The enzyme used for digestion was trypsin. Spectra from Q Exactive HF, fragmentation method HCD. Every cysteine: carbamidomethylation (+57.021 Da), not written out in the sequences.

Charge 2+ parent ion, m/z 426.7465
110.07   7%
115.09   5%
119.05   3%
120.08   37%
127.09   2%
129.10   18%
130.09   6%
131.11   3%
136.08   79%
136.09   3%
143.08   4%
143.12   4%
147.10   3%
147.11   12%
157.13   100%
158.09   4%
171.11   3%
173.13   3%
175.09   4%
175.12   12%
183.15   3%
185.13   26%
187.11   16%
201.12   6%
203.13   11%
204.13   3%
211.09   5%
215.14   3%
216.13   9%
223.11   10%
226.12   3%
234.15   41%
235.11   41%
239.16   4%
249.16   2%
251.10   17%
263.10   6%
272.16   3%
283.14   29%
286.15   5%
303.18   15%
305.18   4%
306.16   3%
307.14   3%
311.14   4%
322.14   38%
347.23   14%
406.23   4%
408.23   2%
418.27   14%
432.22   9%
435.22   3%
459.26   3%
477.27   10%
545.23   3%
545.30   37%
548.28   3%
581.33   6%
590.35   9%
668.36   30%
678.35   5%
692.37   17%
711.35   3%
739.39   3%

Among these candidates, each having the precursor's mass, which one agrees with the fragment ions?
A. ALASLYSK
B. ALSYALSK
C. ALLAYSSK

Option B. Per candidate, the matched b and y ions number 4 for A, 9 for B and 4 for C.

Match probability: 99%
Fragment assignments: {"a2": 157.13, "immonium Y": 136.08, "y2": 234.15, "internal YA": 235.11, "internal SYA": 322.14, "y6": 668.36, "b2": 185.13, "y1-18": 129.10, "internal SY": 251.10, "y4": 418.27, "y3": 347.23, "y1": 147.11, "internal SY-28": 223.11, "y2-18": 216.13, "y4-17^2": 201.12, "y1-17": 130.09, "y5": 581.33, "b4": 435.22, "b3": 272.16}